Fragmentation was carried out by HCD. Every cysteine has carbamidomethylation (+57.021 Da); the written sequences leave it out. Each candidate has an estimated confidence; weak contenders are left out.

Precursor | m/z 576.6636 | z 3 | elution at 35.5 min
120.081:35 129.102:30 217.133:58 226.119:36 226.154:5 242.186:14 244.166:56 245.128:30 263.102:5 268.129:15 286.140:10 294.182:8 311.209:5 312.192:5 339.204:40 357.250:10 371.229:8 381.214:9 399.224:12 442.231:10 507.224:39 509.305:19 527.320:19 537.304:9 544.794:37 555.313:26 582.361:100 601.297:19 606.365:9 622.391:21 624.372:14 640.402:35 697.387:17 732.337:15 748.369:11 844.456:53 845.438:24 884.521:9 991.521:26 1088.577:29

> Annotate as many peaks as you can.
244.166 y2 +PK | 357.250 y3 +I | 582.361 y5 +PQ | 697.387 y6 +D | 844.456 y7 +F | 991.521 y8 +F | 1088.577 y9 +P | 544.794 y9++ | 242.186 b2 +LK | 527.320 b5 +SPT | 640.402 b6 +I | 884.521 b8 +PF | 129.102 y1-H2O | 226.154 y2-H2O | 311.209 b3-H2O | 312.192 b3-NH3 | 509.305 b5-H2O | 622.391 b6-H2O | 217.133 int. PF-CO | 226.119 int. PQ | 245.128 int. PF | 263.102 int. FD | 268.129 int. SPT-H2O | 286.140 int. SPT | 339.204 int. PQI | 399.224 int. SPTI | 507.224 int. PFFD | 732.337 int. PFFDPQ | 120.081 imm. F

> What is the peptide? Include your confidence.
LKSPTIPFFDPQIPK
Chance of being right: 0.99